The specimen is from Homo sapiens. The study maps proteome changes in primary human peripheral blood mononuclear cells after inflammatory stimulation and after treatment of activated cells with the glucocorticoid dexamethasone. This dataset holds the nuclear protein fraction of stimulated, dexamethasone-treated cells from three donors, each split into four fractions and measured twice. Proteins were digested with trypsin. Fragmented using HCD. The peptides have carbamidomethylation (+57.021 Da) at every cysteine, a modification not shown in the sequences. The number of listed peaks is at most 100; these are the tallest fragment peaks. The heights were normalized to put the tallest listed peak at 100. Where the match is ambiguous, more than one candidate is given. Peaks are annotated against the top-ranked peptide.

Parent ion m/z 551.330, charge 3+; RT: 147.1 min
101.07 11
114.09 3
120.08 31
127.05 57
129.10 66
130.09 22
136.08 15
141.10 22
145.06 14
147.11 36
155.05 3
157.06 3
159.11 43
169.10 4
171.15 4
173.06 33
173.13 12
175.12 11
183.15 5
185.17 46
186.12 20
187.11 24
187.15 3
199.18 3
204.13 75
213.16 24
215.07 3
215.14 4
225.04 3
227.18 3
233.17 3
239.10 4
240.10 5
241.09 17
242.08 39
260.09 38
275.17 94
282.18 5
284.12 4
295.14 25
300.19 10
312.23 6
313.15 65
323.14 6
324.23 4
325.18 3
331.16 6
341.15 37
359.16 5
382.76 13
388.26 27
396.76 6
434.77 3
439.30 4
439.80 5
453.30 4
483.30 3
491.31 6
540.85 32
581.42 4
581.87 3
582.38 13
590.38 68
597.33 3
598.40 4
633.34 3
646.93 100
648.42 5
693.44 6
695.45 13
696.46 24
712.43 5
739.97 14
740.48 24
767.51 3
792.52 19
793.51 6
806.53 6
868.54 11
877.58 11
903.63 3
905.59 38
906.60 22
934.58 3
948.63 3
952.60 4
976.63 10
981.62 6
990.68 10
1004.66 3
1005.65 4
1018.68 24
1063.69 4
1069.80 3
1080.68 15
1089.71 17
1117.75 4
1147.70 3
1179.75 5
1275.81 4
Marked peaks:
y1 147.11
y2 204.13
y3 275.17
y4 388.26
y6 598.40
y7 712.43
y8 868.54
y8^2 434.77
y9 981.62
y9^2 491.31
y10 1080.68
y10^2 540.85
y11 1179.75
y11^2 590.38
y12^2 646.93
y13^2 696.46
y14^2 739.97
b2 173.06
b3 260.09
b4 359.16
y1-H2O 129.10
y1-NH3 130.09
y2-H2O 186.12
y2-NH3 187.11
y11-NH3^2 581.87
y12-NH3 1275.81
b2-H2O 155.05
b3-H2O 242.08
b4-H2O 341.15
a2 145.06
a4 331.16
internal-VI-CO 185.17
internal-LI-CO 199.18
internal-VI 213.16
internal-LI 227.18
internal-SVI-H2O 282.18
internal-SVI 300.19
internal-VIV 312.23
internal-PLI 324.23
internal-NPL 325.18
internal-VLRN 483.30
y14^2 13C 740.48
Candidates, best first:
- GDSVIVVLRNPLIAGK isolated at M+1 | probable
Modified residues: none
Elemental formula: C74H131N21O21
Explained intensity: 60%
Cleavages seen: 13 of 15
Stretches of unproven order: G1-D2, P11-L12